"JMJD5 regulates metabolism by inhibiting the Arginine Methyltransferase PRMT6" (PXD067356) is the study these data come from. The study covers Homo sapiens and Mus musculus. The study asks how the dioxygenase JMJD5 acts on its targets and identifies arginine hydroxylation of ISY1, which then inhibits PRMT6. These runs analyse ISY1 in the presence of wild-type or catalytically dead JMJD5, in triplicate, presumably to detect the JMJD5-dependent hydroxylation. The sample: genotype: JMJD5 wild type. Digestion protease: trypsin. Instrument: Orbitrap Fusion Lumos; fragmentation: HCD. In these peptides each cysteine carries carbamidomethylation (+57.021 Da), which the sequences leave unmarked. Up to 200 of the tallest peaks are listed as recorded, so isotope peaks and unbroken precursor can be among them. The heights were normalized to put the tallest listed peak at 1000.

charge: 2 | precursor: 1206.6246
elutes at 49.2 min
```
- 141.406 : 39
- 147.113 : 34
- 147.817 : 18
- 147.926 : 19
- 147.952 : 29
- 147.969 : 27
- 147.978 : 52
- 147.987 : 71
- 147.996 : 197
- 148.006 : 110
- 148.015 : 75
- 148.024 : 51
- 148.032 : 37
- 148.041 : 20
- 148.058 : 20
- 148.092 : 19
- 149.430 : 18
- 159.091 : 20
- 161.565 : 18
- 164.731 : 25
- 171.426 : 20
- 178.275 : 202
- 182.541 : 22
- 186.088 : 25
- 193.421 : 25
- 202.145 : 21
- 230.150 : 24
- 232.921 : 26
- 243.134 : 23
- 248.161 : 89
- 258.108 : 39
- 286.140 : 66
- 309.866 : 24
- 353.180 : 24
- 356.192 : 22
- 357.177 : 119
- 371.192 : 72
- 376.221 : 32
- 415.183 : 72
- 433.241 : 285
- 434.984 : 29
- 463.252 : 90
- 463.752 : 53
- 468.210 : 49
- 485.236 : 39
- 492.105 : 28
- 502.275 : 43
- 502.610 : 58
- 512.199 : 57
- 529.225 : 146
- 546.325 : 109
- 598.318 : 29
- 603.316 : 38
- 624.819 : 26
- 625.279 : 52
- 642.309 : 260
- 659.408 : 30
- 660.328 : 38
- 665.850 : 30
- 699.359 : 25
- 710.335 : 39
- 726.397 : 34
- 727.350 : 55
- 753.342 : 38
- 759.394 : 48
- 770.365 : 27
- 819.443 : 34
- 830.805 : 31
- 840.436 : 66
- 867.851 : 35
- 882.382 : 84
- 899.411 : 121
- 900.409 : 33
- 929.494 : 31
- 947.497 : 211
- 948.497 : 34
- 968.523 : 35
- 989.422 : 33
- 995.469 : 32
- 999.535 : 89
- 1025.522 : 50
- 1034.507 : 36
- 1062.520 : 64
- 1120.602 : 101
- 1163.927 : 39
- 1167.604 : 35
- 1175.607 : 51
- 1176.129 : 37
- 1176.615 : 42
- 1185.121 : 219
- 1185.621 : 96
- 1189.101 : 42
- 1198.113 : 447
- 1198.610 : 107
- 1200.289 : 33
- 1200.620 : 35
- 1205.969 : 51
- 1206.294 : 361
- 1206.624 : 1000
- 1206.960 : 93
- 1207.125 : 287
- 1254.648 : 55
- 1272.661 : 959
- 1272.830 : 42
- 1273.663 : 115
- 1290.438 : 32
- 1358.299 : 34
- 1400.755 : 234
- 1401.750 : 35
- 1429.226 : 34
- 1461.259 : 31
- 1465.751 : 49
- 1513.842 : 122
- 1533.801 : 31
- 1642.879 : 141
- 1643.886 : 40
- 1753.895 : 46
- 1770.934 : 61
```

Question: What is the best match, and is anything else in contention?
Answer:
- [Carbamyl]-ELENLQELKPLDQCLIGQTK | 0.90

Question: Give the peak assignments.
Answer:
  1206.624 precursor++
  1272.661 y11
  1198.113 precursor-NH3++
  1207.125 precursor++ 13C
  433.241 y4
  642.309 b5
  1400.755 y12
  947.497 y8
  529.225 b4
  1642.879 y14
  1513.842 y13
  899.411 b7
  357.177 LEN internal
  1273.663 y11 13C
  546.325 y5
  1198.610 precursor-NH3++ 13C
  1120.602 y19++
  248.161 y2
  999.535 y17++
  882.382 b7-NH3
  415.183 b3
  371.192 LQE internal
  286.140 b2
  1062.520 y9
  1770.934 y15
  512.199 b4-NH3
  1254.648 y11-H2O
  625.279 b5-NH3
  1175.607 y10
  1465.751 b12
  1176.615 y10 13C
  1643.886 y14 13C
  485.236 ENLQ internal
  258.108 QE internal
  753.342 b6-NH3
  1401.750 y12 13C
  147.113 y1
  948.497 y8 13C
  819.443 y7
  900.409 b7 13C
  995.469 b8-NH3
  376.221 y3
  929.494 y8-H2O
  659.408 y6
  770.365 b6
  186.088 GQ internal
  230.150 y2-H2O
  353.180 LQE-H2O internal
  243.134 LE internal
  356.192 NLQ internal

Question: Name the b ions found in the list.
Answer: b2, b3, b4, b5, b6, b7 and b12.